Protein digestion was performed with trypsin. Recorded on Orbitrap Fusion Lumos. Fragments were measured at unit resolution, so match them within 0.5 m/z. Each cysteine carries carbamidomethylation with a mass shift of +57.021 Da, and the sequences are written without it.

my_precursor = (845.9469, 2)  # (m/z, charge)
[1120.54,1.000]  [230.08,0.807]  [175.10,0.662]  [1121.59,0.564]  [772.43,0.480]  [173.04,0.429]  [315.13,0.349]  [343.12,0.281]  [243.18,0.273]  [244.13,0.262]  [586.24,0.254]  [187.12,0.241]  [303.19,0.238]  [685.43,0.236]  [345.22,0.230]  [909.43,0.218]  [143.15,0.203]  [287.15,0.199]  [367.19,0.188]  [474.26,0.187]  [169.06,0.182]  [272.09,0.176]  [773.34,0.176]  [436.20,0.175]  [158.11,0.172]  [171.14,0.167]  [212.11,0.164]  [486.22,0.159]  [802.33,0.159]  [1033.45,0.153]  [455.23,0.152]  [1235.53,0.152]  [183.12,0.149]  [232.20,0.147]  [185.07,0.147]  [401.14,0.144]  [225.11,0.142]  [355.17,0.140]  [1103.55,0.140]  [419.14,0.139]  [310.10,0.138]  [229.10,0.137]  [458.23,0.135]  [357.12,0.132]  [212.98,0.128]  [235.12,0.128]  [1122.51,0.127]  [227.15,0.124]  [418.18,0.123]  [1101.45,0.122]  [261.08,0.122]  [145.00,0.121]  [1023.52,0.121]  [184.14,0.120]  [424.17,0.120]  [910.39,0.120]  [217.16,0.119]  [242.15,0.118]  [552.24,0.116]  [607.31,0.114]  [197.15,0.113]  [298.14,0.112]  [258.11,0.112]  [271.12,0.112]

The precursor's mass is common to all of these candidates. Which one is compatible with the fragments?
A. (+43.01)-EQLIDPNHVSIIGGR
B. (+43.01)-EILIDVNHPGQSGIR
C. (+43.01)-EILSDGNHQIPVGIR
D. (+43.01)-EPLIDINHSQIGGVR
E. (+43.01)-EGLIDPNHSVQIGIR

Option E: (+43.01)-EGLIDPNHSVQIGIR. Matched b and y fragment ions: 3 for A, 3 for B, 8 for C, 2 for D and 14 for E.

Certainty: fairly high
Identified fragments: y1 at 175.10; y3 at 345.22; y4 at 458.23; y5 at 586.24; y6 at 685.43; y7 at 772.43; y8 at 909.43; y8^2 at 455.23; y9 at 1023.52; y10 at 1120.54; y11 at 1235.53; b1 at 173.04; b2 at 230.08; b3 at 343.12; y1-NH3 at 158.11; y2-NH3 at 271.12; y10-NH3 at 1103.55; b2-H2O at 212.11; a1 at 145.00; a3 at 315.13; y7 13C at 773.34; y8 13C at 910.39; y10 13C at 1121.59